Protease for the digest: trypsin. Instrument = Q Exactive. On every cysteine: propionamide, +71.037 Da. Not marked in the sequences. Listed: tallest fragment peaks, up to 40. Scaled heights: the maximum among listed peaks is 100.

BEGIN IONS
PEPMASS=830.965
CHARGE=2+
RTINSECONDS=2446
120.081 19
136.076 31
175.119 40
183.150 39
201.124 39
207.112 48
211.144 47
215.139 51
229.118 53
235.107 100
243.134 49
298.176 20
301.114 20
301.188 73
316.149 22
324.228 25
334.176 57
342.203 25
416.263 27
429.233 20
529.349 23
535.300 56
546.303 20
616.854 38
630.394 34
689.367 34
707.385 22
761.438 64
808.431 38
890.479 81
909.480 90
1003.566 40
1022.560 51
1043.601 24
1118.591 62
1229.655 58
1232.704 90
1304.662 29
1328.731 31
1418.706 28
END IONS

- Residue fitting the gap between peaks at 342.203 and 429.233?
  Observed 87.030, residue mass 87.032, matched to serine (S).

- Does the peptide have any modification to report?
  No, there is none to report.

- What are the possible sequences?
  1. LDLSPLLTTATPHPGK (highly likely)

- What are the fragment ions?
  201.124 -> a_2, 229.118 -> b_2, 298.176 -> internal-LSP, 301.188 -> y_3, 316.149 -> internal-DLS, 324.228 -> internal-PLL, 342.203 -> b_3, 429.233 -> b_4, 535.300 -> y_5, 616.854 -> y_12++, 707.385 -> y_7, 808.431 -> y_8, 909.480 -> y_9, 1022.560 -> y_10, 1232.704 -> y_12
Another precursor seems to contribute: LENGEDLEMTIQLR [z=2] - 175.119 -> y_1, 243.134 -> b_2, 416.263 -> y_3, 529.349 -> y_4, 630.394 -> y_5, 761.438 -> y_6, 890.479 -> y_7, 1003.566 -> y_8, 1118.591 -> y_9